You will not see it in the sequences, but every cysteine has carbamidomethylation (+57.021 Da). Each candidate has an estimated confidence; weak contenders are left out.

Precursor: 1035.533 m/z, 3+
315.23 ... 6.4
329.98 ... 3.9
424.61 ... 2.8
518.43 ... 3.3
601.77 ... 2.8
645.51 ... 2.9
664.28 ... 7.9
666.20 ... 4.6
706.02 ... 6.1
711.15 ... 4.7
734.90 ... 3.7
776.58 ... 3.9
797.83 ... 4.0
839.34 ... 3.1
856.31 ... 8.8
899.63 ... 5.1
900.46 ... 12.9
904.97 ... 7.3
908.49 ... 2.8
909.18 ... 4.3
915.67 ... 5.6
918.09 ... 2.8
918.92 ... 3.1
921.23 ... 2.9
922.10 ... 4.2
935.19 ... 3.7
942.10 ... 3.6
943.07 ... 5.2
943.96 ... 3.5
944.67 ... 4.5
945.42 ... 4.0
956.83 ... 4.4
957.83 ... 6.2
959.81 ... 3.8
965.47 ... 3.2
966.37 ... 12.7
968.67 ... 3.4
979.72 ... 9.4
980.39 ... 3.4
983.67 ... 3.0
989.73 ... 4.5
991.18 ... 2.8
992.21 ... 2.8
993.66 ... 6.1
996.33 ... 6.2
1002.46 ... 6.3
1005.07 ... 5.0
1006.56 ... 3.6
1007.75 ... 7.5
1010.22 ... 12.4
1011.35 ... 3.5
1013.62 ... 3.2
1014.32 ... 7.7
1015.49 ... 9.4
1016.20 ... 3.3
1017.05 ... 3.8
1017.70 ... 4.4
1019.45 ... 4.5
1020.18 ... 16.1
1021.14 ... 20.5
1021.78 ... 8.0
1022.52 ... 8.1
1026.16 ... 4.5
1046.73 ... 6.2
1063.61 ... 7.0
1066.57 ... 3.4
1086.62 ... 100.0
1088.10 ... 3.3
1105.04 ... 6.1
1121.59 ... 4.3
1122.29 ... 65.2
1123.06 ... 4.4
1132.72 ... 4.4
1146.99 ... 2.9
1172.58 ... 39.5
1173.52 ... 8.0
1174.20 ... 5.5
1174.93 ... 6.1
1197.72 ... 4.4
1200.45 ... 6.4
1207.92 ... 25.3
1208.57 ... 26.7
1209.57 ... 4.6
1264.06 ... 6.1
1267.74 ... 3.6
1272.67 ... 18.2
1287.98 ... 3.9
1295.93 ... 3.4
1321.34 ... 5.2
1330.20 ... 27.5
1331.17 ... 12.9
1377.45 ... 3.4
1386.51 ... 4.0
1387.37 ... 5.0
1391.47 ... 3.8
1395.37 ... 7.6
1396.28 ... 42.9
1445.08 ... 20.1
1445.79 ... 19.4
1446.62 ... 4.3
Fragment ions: y17²⁺ (966.37) | y19²⁺ (1086.62) | y20²⁺ (1122.29) | y21²⁺ (1172.58) | y22²⁺ (1208.57) | y24²⁺ (1330.20) | y26²⁺ (1445.08) | b3 (315.23) | y16-H2O²⁺ (900.46) | y18-H2O²⁺ (1021.14) | y23²⁺ or y11-NH3 (1272.67)
Ranking:
1. SQVMDEATALQLQEGLTSIEEVTKN[Deamidated]LQK	0.55
2. SQVMDEATALQLQEGLTSIEEVTKNLQ[Deamidated]K	0.20
3. another sequence or form	0.25
Measured neutral mass: 3103.577 Da

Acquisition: The sample originates from Mus musculus. Peptides were generated by digestion with trypsin. Tandem mass spectra were obtained on LTQ Orbitrap Elite by means of CID fragmentation. Fragment m/z values are accurate only to about 0.5.